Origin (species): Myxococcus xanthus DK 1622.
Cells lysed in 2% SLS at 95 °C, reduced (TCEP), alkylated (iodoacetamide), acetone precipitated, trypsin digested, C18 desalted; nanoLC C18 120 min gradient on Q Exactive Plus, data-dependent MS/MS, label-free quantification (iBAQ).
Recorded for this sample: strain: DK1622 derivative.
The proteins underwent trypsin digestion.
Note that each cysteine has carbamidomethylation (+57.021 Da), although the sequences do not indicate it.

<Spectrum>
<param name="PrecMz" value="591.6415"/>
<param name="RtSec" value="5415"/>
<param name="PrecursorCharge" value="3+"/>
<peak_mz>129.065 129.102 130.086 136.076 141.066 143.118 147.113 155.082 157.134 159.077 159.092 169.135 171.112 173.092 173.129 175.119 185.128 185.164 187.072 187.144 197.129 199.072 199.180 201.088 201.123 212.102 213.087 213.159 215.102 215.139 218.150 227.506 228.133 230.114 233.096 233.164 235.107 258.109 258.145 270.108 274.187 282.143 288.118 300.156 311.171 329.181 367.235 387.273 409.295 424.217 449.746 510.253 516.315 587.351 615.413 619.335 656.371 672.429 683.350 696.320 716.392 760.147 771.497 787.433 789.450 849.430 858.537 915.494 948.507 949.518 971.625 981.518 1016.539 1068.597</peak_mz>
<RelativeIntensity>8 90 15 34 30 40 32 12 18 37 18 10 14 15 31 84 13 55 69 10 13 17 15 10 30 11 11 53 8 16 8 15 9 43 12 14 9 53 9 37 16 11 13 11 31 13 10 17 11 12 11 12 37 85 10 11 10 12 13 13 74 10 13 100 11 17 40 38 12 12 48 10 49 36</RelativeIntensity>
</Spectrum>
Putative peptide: ADAVDTALTQAEAELVR (confident, 99%)
Modifications: none
Elemental formula: C74H125N21O29
Precursor mass error: +4.2 ppm
Cleavages seen: 11 of 16
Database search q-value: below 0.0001
Source protein: Tetratricopeptide repeat protein (MXAN_1923, Q1DB06)
Location: 491-507
Neutral mass: 1771.903 Da
Stretches of unproven order: A1-D2, V4-L8
Annotated peaks: [(159.077, "a2"), (175.119, "y1"), (187.072, "b2"), (230.114, "a3"), (258.109, "b3"), (270.108, "DTA-H2O internal"), (274.187, "y2"), (288.118, "DTA internal"), (387.273, "y3"), (516.315, "y4"), (587.351, "y5"), (716.392, "y6"), (787.433, "y7"), (915.494, "y8"), (1016.539, "y9")]